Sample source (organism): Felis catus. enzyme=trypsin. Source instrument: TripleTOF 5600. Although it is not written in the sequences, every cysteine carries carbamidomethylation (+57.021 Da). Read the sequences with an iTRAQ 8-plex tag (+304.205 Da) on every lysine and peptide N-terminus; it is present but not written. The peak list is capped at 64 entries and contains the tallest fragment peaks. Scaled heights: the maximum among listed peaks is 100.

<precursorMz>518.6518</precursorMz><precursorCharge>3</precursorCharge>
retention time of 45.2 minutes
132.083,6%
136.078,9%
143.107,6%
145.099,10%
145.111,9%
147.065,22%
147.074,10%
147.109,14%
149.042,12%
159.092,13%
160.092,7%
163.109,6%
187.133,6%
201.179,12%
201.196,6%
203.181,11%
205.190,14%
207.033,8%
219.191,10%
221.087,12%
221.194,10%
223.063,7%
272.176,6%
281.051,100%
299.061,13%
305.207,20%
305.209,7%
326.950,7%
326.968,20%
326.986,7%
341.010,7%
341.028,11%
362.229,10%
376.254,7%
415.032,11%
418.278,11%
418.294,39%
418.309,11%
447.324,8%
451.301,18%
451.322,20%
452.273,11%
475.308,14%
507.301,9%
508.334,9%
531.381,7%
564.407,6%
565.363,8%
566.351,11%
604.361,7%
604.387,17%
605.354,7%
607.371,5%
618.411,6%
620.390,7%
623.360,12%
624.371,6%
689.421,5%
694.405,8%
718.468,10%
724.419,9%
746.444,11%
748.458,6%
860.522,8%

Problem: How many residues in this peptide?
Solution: 8 amino acid residues.

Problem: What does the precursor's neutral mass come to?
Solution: The value is 1552.934 Da, the product of (m/z − 1.00728) and 3.

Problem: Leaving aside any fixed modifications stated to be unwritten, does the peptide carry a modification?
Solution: No modification to report.

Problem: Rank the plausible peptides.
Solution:
- IWILTGDK: high

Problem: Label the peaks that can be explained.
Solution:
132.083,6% [unknown]
136.078,9% [unknown]
143.107,6% [unknown]
145.099,10% [unknown]
145.111,9% [unknown]
147.065,22% [unknown]
147.074,10% [unknown]
147.109,14% [unknown]
149.042,12% [unknown]
159.092,13% [immonium W]
160.092,7% [unknown]
163.109,6% [unknown]
187.133,6% [unknown]
201.179,12% [unknown]
201.196,6% [unknown]
203.181,11% [unknown]
205.190,14% [unknown]
207.033,8% [unknown]
219.191,10% [unknown]
221.087,12% [unknown]
221.194,10% [unknown]
223.063,7% [unknown]
272.176,6% [unknown]
281.051,100% [unknown]
299.061,13% [unknown]
305.207,20% [unknown]
305.209,7% [unknown]
326.950,7% [unknown]
326.968,20% [unknown]
326.986,7% [unknown]
341.010,7% [unknown]
341.028,11% [unknown]
362.229,10% [unknown]
376.254,7% [unknown]
415.032,11% [unknown]
418.278,11% [unknown]
418.294,39% [b1]
418.309,11% [unknown]
447.324,8% [unknown]
451.301,18% [unknown]
451.322,20% [y1]
452.273,11% [unknown]
475.308,14% [unknown]
507.301,9% [unknown]
508.334,9% [unknown]
531.381,7% [unknown]
564.407,6% [unknown]
565.363,8% [unknown]
566.351,11% [y2]
604.361,7% [unknown]
604.387,17% [b2]
605.354,7% [y3-H2O]
607.371,5% [unknown]
618.411,6% [unknown]
620.390,7% [unknown]
623.360,12% [y3]
624.371,6% [unknown]
689.421,5% [unknown]
694.405,8% [unknown]
718.468,10% [unknown]
724.419,9% [y4]
746.444,11% [unknown]
748.458,6% [unknown]
860.522,8% [unknown]

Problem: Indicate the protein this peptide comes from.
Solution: Phospholipid-transporting ATPase (ATP8A1, A0ABI7YZ71), residues 681 to 688.

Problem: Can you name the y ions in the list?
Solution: y1, y2, y3 and y4.